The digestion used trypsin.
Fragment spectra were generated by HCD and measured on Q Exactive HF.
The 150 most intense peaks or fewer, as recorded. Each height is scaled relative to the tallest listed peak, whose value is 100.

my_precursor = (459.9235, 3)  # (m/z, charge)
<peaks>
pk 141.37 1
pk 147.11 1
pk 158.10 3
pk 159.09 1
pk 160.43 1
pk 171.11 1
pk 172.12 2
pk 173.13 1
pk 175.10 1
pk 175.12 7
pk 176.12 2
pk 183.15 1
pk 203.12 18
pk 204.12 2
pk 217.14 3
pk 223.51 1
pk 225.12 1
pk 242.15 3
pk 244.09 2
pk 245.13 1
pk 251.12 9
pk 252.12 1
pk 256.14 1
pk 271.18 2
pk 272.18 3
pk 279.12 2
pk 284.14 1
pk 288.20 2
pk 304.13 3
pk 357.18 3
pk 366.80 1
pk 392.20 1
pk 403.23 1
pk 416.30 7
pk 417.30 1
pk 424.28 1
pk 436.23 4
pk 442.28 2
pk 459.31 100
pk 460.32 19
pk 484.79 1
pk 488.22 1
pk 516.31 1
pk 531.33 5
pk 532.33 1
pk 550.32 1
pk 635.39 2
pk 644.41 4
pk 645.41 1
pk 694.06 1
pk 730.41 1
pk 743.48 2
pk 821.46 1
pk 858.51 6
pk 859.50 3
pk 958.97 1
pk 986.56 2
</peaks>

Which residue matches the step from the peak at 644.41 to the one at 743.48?
Between the peaks lies a gap of 99.07, matching valine (V), for which the residue mass is 99.07.

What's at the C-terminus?
K = lysine.

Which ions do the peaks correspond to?
| m/z | ion |
|---|---|
| 147.11 | y1 |
| 416.30 | y3 |
| 531.33 | y4 |
| 644.41 | y5 |
| 743.48 | y6 |
| 858.51 | y7 |
| 986.56 | y8 |
| 550.32 | y9++ |
| 279.12 | b2 |
| 392.20 | b3 |
| 251.12 | a2 |
| 357.18 | internal LQD |
| 488.22 | internal MLQD |
| 252.12 | a2 iso1 |
| 532.33 | y4 iso1 |
| 645.41 | y5 iso1 |
| 859.50 | y7 iso1 |

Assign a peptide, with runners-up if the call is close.
FMLQDVLDLRK (prob. 0.99)